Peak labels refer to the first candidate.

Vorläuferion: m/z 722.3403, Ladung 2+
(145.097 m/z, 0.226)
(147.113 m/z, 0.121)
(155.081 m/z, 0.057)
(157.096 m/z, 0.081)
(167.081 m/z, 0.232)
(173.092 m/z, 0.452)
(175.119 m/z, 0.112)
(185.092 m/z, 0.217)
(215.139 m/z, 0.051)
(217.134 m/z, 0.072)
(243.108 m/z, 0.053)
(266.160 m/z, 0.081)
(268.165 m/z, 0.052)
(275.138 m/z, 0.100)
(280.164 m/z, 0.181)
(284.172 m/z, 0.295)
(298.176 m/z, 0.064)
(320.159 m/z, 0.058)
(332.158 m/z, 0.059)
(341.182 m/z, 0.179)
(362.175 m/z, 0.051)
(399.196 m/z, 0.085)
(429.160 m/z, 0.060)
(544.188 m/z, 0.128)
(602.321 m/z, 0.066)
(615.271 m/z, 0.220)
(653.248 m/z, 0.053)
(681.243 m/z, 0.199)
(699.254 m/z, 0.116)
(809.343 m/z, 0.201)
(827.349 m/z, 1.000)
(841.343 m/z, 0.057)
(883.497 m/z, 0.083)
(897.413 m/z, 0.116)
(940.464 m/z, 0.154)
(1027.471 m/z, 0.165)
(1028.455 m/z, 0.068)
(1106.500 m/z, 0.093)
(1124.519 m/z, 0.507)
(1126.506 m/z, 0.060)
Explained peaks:
y1: 147.113
y2: 284.172
y3: 399.196
y5: 615.271
y7: 827.349
y9: 1027.471
y10: 1124.519
b2: 173.092
b3: 320.159
y2-H2O: 266.160
y7-H2O: 809.343
y10-H2O: 1106.500
b2-H2O: 155.081
a2: 145.097
int PS-CO: 157.096
int PS-H2O: 167.081
int PS: 185.092
int PSL-H2O: 280.164
int PSL: 298.176
int FPS: 332.158
int PDTD: 429.160
int PDTDD: 544.188
int PDTDDH: 681.243
Rank 1: TAFPSLPDTDDHK
P(correct): 99%
Close rivals: none
PTMs: none
Monoisotopic mass: 1442.6678 Da
Share of listed intensity explained: 77%
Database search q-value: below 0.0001
Species: Homo sapiens

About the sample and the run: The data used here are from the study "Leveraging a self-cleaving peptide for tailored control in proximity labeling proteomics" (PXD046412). This sample is of Homo sapiens origin. Recorded for this sample: material: cells; extract: streptavidin pull-down of biotinylated proteins. Enzymatic digestion was performed using trypsin. These spectra were measured on Q Exactive HF. These are deconvoluted peaks, so an ion of higher charge, the precursor included, can appear at its 1+ m/z.